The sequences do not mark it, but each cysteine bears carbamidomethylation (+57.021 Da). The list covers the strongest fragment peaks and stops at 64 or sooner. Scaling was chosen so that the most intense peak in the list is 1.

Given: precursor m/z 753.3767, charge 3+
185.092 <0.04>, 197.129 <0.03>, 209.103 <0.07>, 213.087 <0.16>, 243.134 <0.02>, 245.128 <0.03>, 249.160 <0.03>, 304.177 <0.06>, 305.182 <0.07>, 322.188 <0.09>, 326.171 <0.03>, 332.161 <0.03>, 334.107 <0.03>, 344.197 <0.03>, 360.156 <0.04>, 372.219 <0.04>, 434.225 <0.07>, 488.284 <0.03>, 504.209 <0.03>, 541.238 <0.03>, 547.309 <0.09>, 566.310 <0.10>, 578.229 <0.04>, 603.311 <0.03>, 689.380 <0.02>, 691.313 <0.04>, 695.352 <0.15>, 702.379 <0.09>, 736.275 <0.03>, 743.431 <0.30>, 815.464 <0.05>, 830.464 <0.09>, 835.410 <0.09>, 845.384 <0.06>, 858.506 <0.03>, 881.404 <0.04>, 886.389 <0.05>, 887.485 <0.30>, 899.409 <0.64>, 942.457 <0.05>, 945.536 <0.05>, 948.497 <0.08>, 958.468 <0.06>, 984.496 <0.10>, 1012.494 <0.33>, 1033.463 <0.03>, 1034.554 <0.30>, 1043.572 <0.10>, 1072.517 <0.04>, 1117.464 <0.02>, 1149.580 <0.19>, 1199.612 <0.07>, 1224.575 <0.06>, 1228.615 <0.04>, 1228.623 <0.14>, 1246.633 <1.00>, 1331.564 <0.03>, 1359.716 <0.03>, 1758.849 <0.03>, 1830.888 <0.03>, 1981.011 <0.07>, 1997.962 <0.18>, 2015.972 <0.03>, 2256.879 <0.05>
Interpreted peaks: y3 +GTK = 305.18; y4 +E = 434.23; y5 +I = 547.31; y7 +PV = 743.43; y7++ = 372.22; y8 +S = 830.46; y9 +G = 887.49; y10 +F = 1034.55; y11 +D = 1149.58; y12 +P = 1246.63; y13 +L = 1359.72; b2 +HA = 209.10; b3 +L = 322.19; b5 +PF = 566.31; b6 +E = 695.35; b8 +GM(ox) = 899.41; b9 +L = 1012.49; b11 +PD = 1224.58; y12-H2O = 1228.62; b3-H2O = 304.18; b8-CH4SO = 835.41; b8-H2O = 881.40; b9-CH4SO = 948.50; a9 = 984.50; internal SP = 185.09; internal PV = 197.13; internal PD = 213.09; internal IE = 243.13; internal PF = 245.13; internal LPD = 326.17; internal EGM(ox) = 334.11; internal PDF = 360.16; internal PDFGS = 504.21; internal PFEGM(ox) = 578.23; internal PFEGM(ox)L = 691.31
Peptide: HALPFEGM(ox)LPDFGSPVIEGTK
Probability: 99%
Formula: C103H156N24O31S
Intensity explained: 78%
Cleavages seen: 14 of 20
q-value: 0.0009
Taxon: Saccharomyces cerevisiae
Neutral mass: 2257.108 Da
Order not shown by the fragments: H1-A2, P4-F5, G7-M8, P15-V16, G19-K21

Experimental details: The specimen is from Saccharomyces cerevisiae. Experimental condition: material: affinity pull-down eluate. Protease: trypsin. These spectra were measured on Orbitrap Fusion Lumos. The software merged each recognised isotope cluster into one peak at charge 1.